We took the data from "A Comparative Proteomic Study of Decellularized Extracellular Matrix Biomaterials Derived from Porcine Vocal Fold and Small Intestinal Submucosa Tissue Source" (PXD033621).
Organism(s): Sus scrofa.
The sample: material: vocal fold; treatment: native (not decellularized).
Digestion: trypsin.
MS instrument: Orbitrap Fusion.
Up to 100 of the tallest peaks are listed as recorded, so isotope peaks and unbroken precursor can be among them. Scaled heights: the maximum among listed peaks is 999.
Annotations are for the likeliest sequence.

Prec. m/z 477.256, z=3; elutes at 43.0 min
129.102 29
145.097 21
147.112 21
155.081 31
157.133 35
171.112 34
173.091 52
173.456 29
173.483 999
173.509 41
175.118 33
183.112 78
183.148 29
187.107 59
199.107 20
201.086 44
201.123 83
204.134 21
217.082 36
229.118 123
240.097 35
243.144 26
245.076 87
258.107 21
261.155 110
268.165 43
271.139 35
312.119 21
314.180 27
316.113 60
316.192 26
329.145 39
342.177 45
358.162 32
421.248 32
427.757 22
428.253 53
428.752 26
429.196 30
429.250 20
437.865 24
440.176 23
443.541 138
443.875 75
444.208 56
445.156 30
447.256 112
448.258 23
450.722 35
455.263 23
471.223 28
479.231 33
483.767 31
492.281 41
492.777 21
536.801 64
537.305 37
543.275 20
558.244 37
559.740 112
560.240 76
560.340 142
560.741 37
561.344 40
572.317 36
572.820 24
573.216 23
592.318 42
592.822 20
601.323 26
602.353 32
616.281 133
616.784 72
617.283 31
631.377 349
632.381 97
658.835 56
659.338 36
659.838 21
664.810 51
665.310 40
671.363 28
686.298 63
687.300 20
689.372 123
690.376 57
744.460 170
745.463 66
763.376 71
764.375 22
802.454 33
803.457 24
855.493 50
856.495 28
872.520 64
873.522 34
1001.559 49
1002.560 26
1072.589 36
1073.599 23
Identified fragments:
147.112	y1
204.134	y2
261.155	y3
447.256	y4
560.340	y5
631.377	y6
316.192	y6²⁺
744.460	y7
872.520	y8
1001.559	y9
1072.589	y10
536.801	y10²⁺
601.323	y11²⁺
658.835	y12²⁺
229.118	b2
358.162	b3
429.196	b4
558.244	b5
686.298	b6
129.102	y1-H2O
187.107	y2-NH3
243.144	y3-H2O
855.493	y8-NH3
428.253	y8-NH3²⁺
492.281	y9-H2O²⁺
492.777	y9-NH3²⁺
592.318	y11-H2O²⁺
201.123	a2
316.113	int DEA
329.145	int AEQ
445.156	int DEAE
428.752	y8-NH3²⁺ 13C
429.250	y8-NH3²⁺ 13C2
448.258	y4 13C
537.305	y10²⁺ 13C
561.344	y5 13C
592.822	y11-H2O²⁺ 13C
632.381	y6 13C
659.338	y12²⁺ 13C
659.838	y12²⁺ 13C2
687.300	b6 13C
745.463	y7 13C
856.495	y8-NH3 13C
873.522	y8 13C
1002.560	y9 13C
1073.599	y10 13C
Ranking:
- LDEAEQLALK[Carboxymethyl]GGK | 35%
- LDEAEQIALK[Carboxymethyl]GGK | 35%
Leucine and isoleucine cannot be told apart here.